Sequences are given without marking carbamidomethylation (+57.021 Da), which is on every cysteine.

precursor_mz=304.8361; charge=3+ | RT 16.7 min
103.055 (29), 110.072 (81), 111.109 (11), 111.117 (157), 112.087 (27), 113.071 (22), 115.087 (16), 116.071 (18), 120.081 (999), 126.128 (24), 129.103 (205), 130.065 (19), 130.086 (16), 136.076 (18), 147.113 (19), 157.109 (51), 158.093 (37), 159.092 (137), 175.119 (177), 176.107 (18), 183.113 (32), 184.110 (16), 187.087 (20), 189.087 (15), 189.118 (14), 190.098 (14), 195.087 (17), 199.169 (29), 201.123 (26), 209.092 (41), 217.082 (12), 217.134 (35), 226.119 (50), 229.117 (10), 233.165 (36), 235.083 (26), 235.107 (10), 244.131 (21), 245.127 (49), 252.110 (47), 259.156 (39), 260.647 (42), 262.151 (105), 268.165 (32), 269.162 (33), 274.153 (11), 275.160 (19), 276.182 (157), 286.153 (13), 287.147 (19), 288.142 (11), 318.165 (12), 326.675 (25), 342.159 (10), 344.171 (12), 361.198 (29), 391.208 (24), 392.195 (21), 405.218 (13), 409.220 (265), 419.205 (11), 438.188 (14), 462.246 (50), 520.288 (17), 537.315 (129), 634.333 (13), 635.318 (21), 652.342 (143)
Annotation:
m/z 120.081: imm. F
m/z 409.220: y3
m/z 175.119: y1
m/z 652.342: y5
m/z 537.315: y4
m/z 262.151: y2
m/z 157.109: y1-H2O
m/z 245.127: y2-NH3
m/z 260.647: y4-NH3^2
m/z 158.093: y1-NH3
m/z 233.165: a2
m/z 269.162: y4^2
m/z 112.087: imm. R-NH3
m/z 201.123: int(LD-CO)
m/z 326.675: y5^2
m/z 391.208: y3-H2O
m/z 392.195: y3-NH3
m/z 635.318: y5-NH3
m/z 244.131: b4-NH3^2
m/z 520.288: y4-NH3
m/z 318.165: y5-NH3^2
m/z 229.117: int(LD)
m/z 235.107: int(FS)
Proposed peptide: FLDKFSR
Posterior probability: 99%
Mods: none
Chemical formula: C43H65N11O11
Monoisotopic mass: 911.4865 Da
Precursor error: -0.0 ppm
Matched intensity: 59%
Bonds covered: 5 of 6
Protein: P-type Zn(2+) transporter (VC_1033, Q9KT72)
Organism: Vibrio cholerae

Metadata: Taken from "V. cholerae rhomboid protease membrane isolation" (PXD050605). This one is from Vibrio cholerae O1 biovar El Tor str. N16961. Sample conditions: strain: N16961; material: membrane fraction; fraction: gel band 10. Peptides were generated by digestion with trypsin. Instrument for these spectra: Orbitrap Fusion Lumos.